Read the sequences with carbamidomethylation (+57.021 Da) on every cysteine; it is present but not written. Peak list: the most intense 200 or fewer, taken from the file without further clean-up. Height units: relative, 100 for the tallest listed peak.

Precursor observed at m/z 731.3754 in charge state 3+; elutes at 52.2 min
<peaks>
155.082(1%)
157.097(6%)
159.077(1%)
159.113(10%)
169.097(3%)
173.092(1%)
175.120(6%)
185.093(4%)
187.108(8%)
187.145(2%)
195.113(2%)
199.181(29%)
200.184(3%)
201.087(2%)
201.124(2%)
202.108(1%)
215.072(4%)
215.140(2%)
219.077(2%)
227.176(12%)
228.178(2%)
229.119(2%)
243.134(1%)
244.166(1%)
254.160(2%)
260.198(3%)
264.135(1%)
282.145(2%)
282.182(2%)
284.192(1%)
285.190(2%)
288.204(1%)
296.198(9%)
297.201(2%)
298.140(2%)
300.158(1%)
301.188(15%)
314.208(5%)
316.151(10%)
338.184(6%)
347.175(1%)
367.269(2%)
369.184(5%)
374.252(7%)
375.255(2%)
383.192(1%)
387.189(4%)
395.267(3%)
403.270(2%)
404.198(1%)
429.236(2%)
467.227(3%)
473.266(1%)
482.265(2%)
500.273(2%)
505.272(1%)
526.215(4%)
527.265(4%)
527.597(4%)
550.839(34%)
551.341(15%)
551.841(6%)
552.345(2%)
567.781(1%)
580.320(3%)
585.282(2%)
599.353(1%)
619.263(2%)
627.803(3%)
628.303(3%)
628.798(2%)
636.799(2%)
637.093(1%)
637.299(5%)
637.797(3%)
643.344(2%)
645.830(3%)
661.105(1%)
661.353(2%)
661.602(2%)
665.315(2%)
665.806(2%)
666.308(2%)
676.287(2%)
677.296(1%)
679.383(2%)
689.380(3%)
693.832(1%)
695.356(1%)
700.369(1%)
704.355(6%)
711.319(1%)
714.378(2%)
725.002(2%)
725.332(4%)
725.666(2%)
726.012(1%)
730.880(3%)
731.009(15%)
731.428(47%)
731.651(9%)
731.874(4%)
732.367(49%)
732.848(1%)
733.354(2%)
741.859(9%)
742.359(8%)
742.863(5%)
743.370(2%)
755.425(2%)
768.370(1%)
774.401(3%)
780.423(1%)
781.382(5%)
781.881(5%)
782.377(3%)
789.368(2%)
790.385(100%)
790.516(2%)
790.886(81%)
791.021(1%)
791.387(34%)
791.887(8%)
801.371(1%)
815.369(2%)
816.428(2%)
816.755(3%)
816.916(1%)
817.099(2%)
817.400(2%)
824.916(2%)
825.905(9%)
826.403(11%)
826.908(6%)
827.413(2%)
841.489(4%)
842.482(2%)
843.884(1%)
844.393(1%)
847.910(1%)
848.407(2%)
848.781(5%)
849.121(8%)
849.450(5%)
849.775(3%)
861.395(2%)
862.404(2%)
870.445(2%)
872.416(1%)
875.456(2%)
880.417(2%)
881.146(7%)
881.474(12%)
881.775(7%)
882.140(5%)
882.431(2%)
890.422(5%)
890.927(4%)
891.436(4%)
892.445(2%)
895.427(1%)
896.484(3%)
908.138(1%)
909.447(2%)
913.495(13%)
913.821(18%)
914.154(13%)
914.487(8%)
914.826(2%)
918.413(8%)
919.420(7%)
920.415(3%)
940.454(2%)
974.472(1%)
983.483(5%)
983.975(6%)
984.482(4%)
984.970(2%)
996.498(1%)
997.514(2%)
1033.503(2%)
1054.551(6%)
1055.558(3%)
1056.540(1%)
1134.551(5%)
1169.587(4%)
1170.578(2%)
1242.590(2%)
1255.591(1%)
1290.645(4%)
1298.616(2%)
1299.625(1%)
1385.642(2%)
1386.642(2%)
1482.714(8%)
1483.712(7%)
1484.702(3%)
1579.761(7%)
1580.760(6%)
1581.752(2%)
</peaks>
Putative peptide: LISVEAPPSEDGTTSKIEYR, probability 99%
Modifications: none | Chemical formula: C95H154N24O35 | Mass error: +1.6 ppm | Matched intensity: 49% | Source protein: rRNA 2'-O-methyltransferase fibrillarin (Esi_0055_0035, D7G473) | Protein positions: 43-62 | Taxon: Ectocarpus siliculosus | Observed mass: 2191.104 Da | Order taken from the database: G12-T13, T14-K16
Labelled peaks:
PS-CO internal: 157.10
GT internal: 159.08
SV-CO internal: 159.11
AP internal: 169.10
EA-CO internal: 173.09
y1: 175.12
PS internal: 185.09
SV internal: 187.11
PP internal: 195.11
a2: 199.18
a2 iso1: 200.18
EA internal: 201.09
IS internal: 201.12
IE-CO internal: 215.14
b2: 227.18
b2 iso1: 228.18
VE internal: 229.12
IE internal: 243.13
y4-NH3++: 282.15
b3-H2O: 296.20
b3-H2O iso1: 297.20
EAP internal: 298.14
VEA internal: 300.16
b3: 314.21
SVE internal: 316.15
y2: 338.18
SVEA internal: 387.19
b4-H2O: 395.27
ISVE internal: 429.24
y3: 467.23
PPSED internal: 526.22
y4: 580.32
y13-NH3++: 733.35
y13++: 741.86
y13++ iso1: 742.36
y13++ iso2: 742.86
y13++ iso3: 743.37
y14-H2O++: 781.38
y14-NH3++: 781.88
y14-NH3++ iso1: 782.38
y14++: 790.39
y14++ iso1: 790.89
y14++ iso2: 791.39
y14++ iso3: 791.89
y15-NH3++: 817.40
y15++: 825.91
y15++ iso1: 826.40
y15++ iso2: 826.91
y15++ iso3: 827.41
y16++: 890.42
y16++ iso1: 890.93
y16++ iso2: 891.44
y7: 896.48
y18-H2O++: 974.47
y18++: 983.48
y9: 1054.55
y9 iso1: 1055.56
y10: 1169.59
y11: 1298.62
y11 iso1: 1299.63
y12: 1385.64
y12 iso1: 1386.64
y13: 1482.71
y13 iso1: 1483.71
y13 iso2: 1484.70
y14: 1579.76
y14 iso1: 1580.76
y14 iso2: 1581.75

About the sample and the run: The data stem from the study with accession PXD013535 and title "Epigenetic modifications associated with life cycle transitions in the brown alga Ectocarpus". The analysed material came from Ectocarpus siliculosus. Proteins were proteolysed with trypsin. Peptides were fragmented with HCD and the spectra were recorded on Q Exactive HF-X.